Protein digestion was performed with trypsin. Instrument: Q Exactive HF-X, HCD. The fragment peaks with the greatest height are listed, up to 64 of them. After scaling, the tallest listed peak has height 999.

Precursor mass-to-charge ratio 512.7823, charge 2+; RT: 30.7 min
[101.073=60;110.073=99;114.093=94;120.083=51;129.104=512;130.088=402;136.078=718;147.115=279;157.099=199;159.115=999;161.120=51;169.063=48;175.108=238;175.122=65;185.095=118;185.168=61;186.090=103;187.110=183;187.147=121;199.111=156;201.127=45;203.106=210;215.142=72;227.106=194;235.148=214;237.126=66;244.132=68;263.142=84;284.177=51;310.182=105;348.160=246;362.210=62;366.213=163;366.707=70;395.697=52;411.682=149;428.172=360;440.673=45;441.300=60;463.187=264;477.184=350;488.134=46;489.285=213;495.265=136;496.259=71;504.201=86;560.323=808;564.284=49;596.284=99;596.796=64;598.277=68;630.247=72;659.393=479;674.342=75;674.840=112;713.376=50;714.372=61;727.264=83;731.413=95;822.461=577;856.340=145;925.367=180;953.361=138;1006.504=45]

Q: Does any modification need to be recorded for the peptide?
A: No, none.

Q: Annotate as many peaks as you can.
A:
* 175.12 = y1 +R
* 489.29 = y4 +SVQ
* 560.32 = y5 +A
* 659.39 = y6 +V
* 822.46 = y7 +Y
* 203.11 = b2 +TT
* 185.10 = b2-H2O
* 348.16 = b3-H2O
* 175.11 = a2
* 101.07 = imm. Q
* 136.08 = imm. Y

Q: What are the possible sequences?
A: TTYVASVQR 99%

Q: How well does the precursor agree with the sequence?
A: The m/z should be 512.7747 in theory, so the error is +14.8 ppm.

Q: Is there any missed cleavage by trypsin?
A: None were missed.

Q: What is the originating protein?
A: ABC membrane transporter (ATP-binding protein) required for cytochrome bb' function (cydD, A0A2X0SF69, Brochothrix thermosphacta), residues 302 to 310; it is shared, with other genes numbering 1.